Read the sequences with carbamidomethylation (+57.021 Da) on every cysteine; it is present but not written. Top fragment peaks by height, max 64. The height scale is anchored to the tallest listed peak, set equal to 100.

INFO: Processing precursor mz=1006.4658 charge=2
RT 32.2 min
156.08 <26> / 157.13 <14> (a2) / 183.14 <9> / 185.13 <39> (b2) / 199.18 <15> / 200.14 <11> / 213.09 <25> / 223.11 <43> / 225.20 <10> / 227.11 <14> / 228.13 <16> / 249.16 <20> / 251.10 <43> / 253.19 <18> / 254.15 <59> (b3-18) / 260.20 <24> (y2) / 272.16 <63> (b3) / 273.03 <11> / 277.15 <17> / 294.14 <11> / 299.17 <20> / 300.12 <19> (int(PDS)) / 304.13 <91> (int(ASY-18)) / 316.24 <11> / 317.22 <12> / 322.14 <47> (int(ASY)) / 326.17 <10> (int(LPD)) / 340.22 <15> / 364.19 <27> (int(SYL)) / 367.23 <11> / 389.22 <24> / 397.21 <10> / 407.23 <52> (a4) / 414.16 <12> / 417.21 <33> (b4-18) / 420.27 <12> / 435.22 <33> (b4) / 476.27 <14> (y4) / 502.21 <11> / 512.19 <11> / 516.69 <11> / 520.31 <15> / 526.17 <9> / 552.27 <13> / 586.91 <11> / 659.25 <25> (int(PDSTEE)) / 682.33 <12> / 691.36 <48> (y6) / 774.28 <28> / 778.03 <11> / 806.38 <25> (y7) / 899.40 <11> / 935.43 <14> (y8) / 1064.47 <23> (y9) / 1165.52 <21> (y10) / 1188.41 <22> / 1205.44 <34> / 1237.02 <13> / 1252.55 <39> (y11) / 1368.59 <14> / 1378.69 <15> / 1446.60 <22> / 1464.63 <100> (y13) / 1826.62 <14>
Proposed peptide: IASYLPDSTEEDTNTDIK (99%)
PTMs: none
Mass error: -4.9 ppm
Matched intensity: 54%
Backbone bonds with an ion: 12 of 17
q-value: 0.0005
From protein: TonB family protein (Fjoh_0490, A5FMP1)
Precursor neutral mass: 2010.917 Da

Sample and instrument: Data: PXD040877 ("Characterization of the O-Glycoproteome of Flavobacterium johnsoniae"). Sampled organism(s): Flavobacterium johnsoniae UW101. Recorded for this sample: strain: UW101; material: soluble fraction; extract: SDS-PAGE gel bands, trypsin digest. Proteolysis was carried out with trypsin. The mass spectrometer was Orbitrap Fusion Lumos.